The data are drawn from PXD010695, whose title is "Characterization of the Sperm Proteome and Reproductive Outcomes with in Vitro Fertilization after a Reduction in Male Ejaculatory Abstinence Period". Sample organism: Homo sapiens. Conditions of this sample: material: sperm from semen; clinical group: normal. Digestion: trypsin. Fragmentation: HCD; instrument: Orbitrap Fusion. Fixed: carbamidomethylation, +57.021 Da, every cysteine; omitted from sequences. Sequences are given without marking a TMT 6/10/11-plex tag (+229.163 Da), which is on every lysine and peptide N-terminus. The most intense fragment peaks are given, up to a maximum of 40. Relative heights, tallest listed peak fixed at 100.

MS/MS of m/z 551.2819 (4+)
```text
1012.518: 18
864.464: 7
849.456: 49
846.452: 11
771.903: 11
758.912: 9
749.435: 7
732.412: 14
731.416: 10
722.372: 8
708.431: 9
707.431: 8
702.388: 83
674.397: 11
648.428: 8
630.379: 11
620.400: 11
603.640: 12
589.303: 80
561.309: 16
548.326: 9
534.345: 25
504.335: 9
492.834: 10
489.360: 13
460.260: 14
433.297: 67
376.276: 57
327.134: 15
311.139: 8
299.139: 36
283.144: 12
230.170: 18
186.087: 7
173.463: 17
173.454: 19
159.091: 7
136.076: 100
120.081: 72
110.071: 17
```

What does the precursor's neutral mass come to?
2201.098 Da, calculated as (m/z − 1.00728) × 4.

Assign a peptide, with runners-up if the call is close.
TEEIFYYYDTNTGK [almost certain]

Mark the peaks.
376.276 = y1; 433.297 = y2; 534.345 = y3; 749.435 = y5; 864.464 = y6; 460.260 = b2; 589.303 = b3; 702.388 = b4; 849.456 = b5; 1012.518 = b6; 630.379 = y4-18; 732.412 = y5-17; 846.452 = y6-18; 561.309 = a3; 283.144 = internal FY-28; 299.139 = internal YY-28; 311.139 = internal FY; 327.134 = internal YY; 120.081 = imm. F; 136.076 = imm. Y; 230.170 = tag ion

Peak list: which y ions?
y1, y2, y3, y5 and y6.

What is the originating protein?
Olfactomedin-4 (OLFM4, Q6UX06), residues 450 to 463.